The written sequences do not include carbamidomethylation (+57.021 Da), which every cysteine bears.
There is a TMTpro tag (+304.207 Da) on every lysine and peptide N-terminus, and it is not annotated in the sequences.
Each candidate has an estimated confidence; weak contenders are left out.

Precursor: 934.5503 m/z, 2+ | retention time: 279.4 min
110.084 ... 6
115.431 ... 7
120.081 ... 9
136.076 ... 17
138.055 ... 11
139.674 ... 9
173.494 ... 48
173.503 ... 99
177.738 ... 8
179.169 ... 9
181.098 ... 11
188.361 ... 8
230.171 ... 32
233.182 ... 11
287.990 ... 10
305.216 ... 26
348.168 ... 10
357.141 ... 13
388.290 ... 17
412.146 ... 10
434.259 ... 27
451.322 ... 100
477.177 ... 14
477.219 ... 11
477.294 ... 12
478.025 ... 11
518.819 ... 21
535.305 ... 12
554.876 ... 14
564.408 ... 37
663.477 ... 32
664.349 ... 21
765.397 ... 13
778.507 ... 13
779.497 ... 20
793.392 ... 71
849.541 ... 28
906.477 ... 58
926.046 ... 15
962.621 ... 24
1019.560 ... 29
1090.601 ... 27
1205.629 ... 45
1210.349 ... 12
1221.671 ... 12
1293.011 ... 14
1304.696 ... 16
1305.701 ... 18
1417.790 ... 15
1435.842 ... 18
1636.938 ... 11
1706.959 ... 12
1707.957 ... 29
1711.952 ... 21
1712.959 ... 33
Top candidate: ETEEILADVLK (very strong, 99%)
Mass error: +3.3 ppm; Explained intensity: 51%; Backbone bonds with an ion: 10 of 10; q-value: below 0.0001; Protein match: Eukaryotic translation initiation factor 6 (Eif6, O55135); Taxon: Mus musculus; Neutral mass: 1867.086 Da
Interpreted peaks:
ion	m/z
whole tag	305.216
b1	434.259
y1	451.322
b2	535.305
y2	564.408
y3	663.477
b3	664.349
a4	765.397
y4	778.507
b4	793.392
y5	849.541
b5	906.477
p-NH3²⁺	926.046
y6	962.621
b6	1019.560
b7	1090.601
b8	1205.629
b9	1304.696
b9 M+1	1305.701
b10	1417.790

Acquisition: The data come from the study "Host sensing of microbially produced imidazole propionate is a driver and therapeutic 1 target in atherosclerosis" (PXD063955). organism=Mus musculus. The peptides result from digestion with trypsin. Fragment spectra were generated by HCD and measured on Orbitrap Fusion.